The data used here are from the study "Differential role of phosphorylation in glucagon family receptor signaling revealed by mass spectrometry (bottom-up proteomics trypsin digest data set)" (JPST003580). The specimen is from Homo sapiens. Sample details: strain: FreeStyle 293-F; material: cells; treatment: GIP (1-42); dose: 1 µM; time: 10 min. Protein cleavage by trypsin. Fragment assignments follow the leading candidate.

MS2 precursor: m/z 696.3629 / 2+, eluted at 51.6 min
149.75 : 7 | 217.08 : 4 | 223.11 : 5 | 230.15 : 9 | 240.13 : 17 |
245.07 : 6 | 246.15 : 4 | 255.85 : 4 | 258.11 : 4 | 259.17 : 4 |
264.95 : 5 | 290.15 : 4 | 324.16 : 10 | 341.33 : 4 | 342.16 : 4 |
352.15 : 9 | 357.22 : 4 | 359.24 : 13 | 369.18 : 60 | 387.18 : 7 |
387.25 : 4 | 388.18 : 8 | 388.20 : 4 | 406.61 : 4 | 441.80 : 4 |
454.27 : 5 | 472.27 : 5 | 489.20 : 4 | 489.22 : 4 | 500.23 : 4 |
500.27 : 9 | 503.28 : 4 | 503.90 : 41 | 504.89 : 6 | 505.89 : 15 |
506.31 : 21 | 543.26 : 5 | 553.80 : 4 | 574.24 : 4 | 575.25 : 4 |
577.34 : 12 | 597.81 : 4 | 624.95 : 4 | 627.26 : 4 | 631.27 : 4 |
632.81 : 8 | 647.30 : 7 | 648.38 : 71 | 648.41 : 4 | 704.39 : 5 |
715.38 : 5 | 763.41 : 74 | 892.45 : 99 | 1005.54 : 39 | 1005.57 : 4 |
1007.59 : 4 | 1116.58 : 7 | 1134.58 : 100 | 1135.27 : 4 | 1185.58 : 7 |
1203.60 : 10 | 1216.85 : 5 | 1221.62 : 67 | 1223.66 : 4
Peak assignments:
217.08	internal SE
230.15	a2
240.13	b2-18
258.11	internal DAA
290.15	internal AAF
359.24	y3
369.18	b3-18
387.18	b3
472.27	a4
500.27	b4
503.28	y9^2+
506.31	y4
577.34	y5
648.38	y6
763.41	y7
892.45	y8
1005.54	y9
1116.58	y10-18
1134.58	y10
1203.60	y11-18
1221.62	y11
Candidates:
1. [+57.0215]-ISEIEDAAFLAR: 80%
2. something else: 20%
Precursor neutral mass: 1390.711 Da